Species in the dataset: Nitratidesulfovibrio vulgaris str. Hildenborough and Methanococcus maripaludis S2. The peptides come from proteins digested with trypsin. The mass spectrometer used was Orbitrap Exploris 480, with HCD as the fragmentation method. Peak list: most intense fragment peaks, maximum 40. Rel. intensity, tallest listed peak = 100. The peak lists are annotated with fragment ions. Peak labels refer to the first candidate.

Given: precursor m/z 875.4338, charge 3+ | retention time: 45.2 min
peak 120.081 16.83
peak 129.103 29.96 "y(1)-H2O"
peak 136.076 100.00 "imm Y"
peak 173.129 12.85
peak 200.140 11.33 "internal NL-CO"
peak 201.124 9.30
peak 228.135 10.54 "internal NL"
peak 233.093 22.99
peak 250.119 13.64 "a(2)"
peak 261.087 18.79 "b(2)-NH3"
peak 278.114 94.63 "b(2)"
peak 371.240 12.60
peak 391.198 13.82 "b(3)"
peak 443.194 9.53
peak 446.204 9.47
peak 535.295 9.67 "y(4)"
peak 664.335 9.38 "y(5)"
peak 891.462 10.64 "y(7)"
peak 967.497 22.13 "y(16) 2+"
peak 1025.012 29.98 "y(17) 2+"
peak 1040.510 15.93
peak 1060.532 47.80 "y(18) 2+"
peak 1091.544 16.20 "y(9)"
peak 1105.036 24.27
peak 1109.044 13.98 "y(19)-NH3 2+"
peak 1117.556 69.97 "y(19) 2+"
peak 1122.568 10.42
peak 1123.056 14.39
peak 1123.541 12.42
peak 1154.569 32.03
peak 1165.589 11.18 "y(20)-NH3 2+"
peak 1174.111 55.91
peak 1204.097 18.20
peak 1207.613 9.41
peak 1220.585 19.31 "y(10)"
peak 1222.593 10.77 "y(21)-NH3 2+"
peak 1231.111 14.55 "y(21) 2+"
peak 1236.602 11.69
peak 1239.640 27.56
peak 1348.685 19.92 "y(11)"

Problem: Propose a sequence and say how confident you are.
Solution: YNLNADTEELIKEAENIEEKMK [99%]

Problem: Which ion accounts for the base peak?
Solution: Peak at m/z 136.076, assigned imm Y: the immonium ion of tyrosine.

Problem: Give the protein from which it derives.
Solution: Conserved hypothetical archaeal protein (MMP0914, Q6LYS4, Methanococcus maripaludis), residues 193 to 214.